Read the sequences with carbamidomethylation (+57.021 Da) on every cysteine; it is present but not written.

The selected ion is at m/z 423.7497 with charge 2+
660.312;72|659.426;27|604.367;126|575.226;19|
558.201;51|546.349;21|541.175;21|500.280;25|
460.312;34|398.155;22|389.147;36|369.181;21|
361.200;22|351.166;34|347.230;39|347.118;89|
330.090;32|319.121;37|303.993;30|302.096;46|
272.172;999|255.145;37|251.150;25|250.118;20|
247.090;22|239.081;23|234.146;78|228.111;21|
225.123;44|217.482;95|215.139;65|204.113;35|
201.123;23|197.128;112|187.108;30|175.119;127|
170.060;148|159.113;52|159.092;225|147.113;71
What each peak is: 604.367 y6, 234.146 y2, 147.113 y1, 215.139 a2, 225.123 b2-H2O, 347.230 y3, 460.312 y4, 369.181 b4-H2O
Top hit: ELGSLLSK - 99%
Modified residues: none | Formula: C37H67N9O13 | Precursor error: -1.2 ppm | Share of listed intensity explained: 16% | Bonds covered: 5 of 7 | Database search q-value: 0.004 | Organism: Bos taurus | Observed mass: 845.485 Da

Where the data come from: Material from Bos taurus was analysed. Sample conditions: material: hypothalamic arcuate nucleus. Proteins were digested with trypsin. These are HCD spectra acquired on Q Exactive HF.